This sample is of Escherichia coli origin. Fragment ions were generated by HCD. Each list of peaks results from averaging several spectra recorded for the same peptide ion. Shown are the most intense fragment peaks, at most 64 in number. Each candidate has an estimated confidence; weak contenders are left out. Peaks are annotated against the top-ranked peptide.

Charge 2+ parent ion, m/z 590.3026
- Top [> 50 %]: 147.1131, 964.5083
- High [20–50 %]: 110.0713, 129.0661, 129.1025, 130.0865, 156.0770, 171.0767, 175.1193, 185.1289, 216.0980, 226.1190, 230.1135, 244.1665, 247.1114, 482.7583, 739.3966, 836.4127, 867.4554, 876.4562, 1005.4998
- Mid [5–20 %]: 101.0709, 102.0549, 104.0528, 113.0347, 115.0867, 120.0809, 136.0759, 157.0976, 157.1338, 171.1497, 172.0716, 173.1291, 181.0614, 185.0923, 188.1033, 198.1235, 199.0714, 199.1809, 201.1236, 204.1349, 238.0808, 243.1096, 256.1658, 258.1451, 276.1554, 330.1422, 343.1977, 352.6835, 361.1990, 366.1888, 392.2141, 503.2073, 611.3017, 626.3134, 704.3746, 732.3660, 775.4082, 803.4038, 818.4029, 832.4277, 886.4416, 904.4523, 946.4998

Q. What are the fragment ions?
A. {"147.1131": "y1", "626.3134": "y6", "739.3966": "y7", "867.4554": "y8", "964.5083": "y9", "482.7583": "y9++", "216.0980": "b2", "129.1025": "y1-H2O", "130.0865": "y1-NH3", "361.1990": "y7-H2O++", "946.4998": "y9-H2O", "199.0714": "b2-NH3", "188.1033": "a2", "101.0709": "immonium Q"}

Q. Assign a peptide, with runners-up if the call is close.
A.
* TNPQLGVATEK + a sodium ion in place of a proton (+21.982 Da) (site open) [high, 99%]

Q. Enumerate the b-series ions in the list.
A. b2.

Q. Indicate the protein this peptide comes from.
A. ABC transporter arginine-binding protein 1 (artJ, P30860), residues 184 to 194.

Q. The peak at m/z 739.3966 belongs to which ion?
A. m/z 739.3966 is labelled y7, which refers to the last 7 residues (LGVATEK), charge 1+.